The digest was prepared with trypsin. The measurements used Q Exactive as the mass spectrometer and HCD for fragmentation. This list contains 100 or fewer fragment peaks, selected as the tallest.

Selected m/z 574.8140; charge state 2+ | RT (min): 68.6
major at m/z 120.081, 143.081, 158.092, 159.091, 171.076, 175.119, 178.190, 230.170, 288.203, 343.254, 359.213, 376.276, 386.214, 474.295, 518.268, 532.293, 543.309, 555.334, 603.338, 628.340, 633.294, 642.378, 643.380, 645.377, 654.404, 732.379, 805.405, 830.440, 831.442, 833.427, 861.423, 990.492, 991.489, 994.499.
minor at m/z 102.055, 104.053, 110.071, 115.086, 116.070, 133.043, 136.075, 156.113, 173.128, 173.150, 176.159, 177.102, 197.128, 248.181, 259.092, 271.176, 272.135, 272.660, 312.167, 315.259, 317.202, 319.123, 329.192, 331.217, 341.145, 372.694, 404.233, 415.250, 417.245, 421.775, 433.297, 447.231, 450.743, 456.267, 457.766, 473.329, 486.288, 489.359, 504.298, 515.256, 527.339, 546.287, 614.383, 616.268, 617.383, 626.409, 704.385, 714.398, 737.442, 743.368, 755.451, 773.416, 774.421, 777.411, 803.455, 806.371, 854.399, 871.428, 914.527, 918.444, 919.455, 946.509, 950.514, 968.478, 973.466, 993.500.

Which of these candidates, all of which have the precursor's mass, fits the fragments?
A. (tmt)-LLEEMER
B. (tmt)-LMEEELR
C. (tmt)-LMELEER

B

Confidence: 99%
What each peak is: y1 (175.119); y2 (288.203); y3 (417.245); y4 (546.287); y6 (806.371); b1 (343.254); b2 (474.295); b3 (603.338); b4 (732.379); b5 (861.423); y1-NH3 (158.092); y2-NH3 (271.176); a1 (315.259); a4 (704.385); a5 (833.427); E immonium (102.055); M immonium (104.053); whole tag (230.170)